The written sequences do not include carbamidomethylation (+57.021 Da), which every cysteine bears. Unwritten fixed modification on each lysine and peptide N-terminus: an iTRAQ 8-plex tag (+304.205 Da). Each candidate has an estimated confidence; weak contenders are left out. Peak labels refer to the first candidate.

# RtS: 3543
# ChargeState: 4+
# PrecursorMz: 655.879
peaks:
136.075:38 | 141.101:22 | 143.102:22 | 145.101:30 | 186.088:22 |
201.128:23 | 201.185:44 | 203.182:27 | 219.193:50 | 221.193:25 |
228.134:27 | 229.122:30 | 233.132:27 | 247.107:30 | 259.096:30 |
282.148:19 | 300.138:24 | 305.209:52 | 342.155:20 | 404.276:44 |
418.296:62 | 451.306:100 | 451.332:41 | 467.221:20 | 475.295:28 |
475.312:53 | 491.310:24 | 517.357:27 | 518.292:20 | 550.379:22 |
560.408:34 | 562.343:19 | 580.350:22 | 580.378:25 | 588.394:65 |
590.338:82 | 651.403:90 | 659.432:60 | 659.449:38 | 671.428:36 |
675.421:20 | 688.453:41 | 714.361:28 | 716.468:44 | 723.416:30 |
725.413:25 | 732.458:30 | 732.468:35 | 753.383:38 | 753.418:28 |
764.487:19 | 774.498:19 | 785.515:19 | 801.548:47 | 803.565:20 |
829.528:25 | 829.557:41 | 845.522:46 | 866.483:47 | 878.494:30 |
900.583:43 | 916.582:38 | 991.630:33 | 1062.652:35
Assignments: {"b1": 418.296, "b2": 475.312, "a3": 560.408, "y2-H2O": 562.343, "y2": 580.350, "b3": 588.394, "y3": 651.403, "b4": 659.432, "b5": 716.468, "y4": 764.487, "a6": 801.548, "b6": 829.557, "b7": 900.583, "y7": 1062.652}
Candidate: IGLAGLAVM(ox)GQNLALNIAEK [confident]
Modifications: oxidation on M9; Matched intensity: 28%; Measured neutral mass: 2619.487 Da

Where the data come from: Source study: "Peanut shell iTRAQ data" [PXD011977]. This one is from Arachis hypogaea. enzyme=trypsin. Instrument for these spectra: TripleTOF 5600.